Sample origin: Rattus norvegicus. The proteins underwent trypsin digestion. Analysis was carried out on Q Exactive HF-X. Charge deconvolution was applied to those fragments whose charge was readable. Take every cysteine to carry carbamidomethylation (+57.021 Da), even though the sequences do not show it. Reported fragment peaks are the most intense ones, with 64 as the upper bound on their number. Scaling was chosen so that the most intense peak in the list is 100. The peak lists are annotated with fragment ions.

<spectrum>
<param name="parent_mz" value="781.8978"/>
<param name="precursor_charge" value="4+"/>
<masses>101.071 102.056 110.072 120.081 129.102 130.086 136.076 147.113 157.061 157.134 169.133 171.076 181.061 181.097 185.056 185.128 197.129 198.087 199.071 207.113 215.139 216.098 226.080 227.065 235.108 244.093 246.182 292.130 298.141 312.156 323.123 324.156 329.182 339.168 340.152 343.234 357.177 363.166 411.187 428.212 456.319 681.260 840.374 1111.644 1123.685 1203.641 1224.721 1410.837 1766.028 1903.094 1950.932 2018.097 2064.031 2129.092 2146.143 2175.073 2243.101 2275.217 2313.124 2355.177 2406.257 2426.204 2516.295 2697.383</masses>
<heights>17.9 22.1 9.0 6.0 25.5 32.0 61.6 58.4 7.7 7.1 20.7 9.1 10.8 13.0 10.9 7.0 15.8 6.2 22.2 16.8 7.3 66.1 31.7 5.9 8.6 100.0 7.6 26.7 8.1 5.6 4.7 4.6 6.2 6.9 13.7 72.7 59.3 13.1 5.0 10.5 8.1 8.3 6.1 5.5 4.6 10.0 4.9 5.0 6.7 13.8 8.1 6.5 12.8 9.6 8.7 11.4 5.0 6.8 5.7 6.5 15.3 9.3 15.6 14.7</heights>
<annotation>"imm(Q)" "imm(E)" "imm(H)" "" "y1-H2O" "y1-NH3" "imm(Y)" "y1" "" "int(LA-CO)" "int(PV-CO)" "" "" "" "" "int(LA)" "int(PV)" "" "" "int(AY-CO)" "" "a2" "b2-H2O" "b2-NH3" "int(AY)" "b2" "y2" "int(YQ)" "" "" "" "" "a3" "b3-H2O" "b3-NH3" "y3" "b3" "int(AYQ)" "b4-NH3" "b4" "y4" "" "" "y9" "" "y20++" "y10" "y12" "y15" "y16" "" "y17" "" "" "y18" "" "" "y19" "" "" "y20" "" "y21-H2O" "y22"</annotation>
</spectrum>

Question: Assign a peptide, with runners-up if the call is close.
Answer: NELAYQMEQDHNLQSVLQERELLPVK
Est. probability: 99%
Not ruled out: none